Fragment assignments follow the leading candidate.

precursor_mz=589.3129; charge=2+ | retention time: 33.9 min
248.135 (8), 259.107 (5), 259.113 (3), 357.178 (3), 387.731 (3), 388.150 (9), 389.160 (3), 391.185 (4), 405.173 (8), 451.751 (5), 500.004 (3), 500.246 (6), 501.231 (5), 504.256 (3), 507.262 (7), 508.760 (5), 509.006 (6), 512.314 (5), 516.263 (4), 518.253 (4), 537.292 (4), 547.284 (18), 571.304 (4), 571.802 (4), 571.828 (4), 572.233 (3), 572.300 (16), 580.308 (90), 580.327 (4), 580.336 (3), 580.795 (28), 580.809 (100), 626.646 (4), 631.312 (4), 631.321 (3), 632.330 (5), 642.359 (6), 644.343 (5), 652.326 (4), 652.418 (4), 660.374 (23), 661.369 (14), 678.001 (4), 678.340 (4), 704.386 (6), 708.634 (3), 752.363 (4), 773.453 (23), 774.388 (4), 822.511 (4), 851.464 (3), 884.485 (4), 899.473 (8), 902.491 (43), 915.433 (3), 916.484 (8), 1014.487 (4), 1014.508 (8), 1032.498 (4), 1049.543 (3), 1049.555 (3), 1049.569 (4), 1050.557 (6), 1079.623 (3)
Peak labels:
- 391.185: y3 +EDK
- 547.284: y4 +R
- 660.374: y5 +L
- 773.453: y6 +L
- 902.491: y7 +E
- 451.751: y7++
- 1049.569: y8 +F
- 405.173: b3 +QFE
- 518.253: b4 +L
- 916.484: b7 +LRE
- 516.263: b8++ +D
- 642.359: y5-H2O
- 884.485: y7-H2O
- 259.107: b2-NH3
- 388.150: b3-NH3
- 500.246: b4-H2O
- 501.231: b4-NH3
- 899.473: b7-NH3
- 1014.487: b8-NH3
- 507.262: b8-H2O++
- 248.135: a2
- 580.308: parent-H2O++
- 580.795: parent-NH3++
Peptide: QFELLREDK [99%]
PTMs: none; Calculated monoisotopic mass: 1176.6139 Da; Bonds covered: 8 of 8; Residues whose order the peaks leave open: none

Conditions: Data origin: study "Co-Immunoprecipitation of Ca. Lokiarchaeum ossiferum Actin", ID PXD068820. Sample: Candidatus Lokiarchaeum ossiferum. Experimental condition: material: formaldehyde-crosslinked cell lysate; treatment: IgG beads (control); extract: immunoprecipitation, on-bead digest. Enzyme: trypsin. Measurements were performed with timsTOF HT as the instrument.